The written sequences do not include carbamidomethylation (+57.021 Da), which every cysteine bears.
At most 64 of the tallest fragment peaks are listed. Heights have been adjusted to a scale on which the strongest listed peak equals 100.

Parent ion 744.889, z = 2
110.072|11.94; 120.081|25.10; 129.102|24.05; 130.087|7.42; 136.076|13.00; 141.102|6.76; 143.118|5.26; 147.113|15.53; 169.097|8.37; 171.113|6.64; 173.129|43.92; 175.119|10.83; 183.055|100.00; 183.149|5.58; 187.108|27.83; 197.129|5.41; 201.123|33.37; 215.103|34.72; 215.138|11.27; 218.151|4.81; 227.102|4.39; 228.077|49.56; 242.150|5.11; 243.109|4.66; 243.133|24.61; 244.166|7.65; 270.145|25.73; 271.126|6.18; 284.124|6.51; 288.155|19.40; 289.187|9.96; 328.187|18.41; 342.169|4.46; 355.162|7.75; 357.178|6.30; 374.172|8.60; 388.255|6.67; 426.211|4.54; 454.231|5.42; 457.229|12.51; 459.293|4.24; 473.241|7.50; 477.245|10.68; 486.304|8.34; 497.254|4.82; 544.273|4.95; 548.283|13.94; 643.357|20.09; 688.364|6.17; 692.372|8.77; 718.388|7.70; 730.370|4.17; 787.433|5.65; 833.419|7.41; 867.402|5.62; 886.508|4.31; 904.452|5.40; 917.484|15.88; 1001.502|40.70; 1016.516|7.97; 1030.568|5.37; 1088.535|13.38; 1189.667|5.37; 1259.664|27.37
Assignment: SLSLSPADAVASGWK (near certain, 99%)
PTMs: none
Theoretical neutral mass: 1487.7620 Da
Share of listed intensity explained: 35%
Backbone bonds with an ion: 10 of 14
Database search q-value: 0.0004
Interpreted peaks:
129.102 → y1-H2O
130.087 → y1-NH3
147.113 → y1
173.129 → a2
201.123 → b2
242.150 → internal AVA
270.145 → b3-H2O
284.124 → internal PAD
288.155 → b3
355.162 → internal PADA
357.178 → internal ADAV
454.231 → internal PADAV
477.245 → y4
548.283 → y5
692.372 → y14-H2O 2+
718.388 → y7
833.419 → y8
904.452 → y9
1001.502 → y10
1088.535 → y11

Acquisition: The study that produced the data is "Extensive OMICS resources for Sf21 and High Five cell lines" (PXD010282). Species in the dataset: Spodoptera frugiperda and Trichoplusia ni. Recorded for this sample: strain: Sf21; material: cells; extract: tryptic peptides, high pH reversed-phase prefractionated; method: MaxQuant Andromeda peak list, HCD FTMS. The digestion used trypsin. These are deconvoluted peaks, so an ion of higher charge, the precursor included, can appear at its 1+ m/z.